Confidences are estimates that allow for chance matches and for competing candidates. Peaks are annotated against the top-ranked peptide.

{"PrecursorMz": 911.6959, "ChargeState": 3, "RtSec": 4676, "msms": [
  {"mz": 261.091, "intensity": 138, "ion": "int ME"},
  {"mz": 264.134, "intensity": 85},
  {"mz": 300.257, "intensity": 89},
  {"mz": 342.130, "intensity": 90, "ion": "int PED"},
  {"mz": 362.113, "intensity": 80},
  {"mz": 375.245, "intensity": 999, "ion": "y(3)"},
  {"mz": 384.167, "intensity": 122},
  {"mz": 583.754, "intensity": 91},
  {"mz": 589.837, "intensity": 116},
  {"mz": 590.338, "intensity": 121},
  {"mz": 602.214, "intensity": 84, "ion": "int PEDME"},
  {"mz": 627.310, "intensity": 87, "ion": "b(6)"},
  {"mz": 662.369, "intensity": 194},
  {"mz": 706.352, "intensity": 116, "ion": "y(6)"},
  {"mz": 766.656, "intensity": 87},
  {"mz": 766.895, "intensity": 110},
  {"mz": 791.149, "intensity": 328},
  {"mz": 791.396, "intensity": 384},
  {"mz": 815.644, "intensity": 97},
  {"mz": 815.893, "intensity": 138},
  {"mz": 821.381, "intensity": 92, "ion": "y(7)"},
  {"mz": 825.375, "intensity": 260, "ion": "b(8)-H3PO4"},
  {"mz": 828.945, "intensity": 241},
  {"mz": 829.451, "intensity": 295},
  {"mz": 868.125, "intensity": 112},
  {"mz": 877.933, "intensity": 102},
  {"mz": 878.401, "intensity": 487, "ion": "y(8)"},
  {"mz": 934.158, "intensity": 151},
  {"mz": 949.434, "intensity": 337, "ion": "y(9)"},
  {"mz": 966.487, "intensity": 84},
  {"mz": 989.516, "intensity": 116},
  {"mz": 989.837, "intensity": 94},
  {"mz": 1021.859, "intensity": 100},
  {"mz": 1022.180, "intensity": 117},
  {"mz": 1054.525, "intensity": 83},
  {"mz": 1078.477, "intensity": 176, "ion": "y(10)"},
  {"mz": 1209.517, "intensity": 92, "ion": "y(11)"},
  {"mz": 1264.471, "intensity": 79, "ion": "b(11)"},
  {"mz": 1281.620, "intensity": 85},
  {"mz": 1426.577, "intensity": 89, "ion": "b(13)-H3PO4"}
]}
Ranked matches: {"AGEQQLS[Phospho]EPEDMEMEAGDTDDPPR[Label:13C(6)]": "90%"}
PTMs: phosphorylation on S7 and a heavy SILAC label on R24; Elemental formula: C99[13C]6H164N29O50PS2; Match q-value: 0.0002; Protein's organism: Homo sapiens; Neutral mass: 2732.066 Da

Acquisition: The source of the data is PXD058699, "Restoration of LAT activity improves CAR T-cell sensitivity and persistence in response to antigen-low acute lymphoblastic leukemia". The sample was prepared from Homo sapiens. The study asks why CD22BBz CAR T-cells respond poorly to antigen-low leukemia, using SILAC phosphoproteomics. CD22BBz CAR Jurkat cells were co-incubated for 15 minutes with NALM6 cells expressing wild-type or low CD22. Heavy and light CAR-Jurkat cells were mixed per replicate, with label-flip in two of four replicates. Recorded for this sample: strain: Jurkat (CD22BBz CAR clone) co-incubated with NALM6; material: cells; time: 15 min co-incubation; extract: phosphopeptides (TiO2 and Fe-NTA enrichment); fraction: high pH fraction 5. Cleaved with trypsin. Acquisition details: instrument Q Exactive HF-X, fragmentation HCD.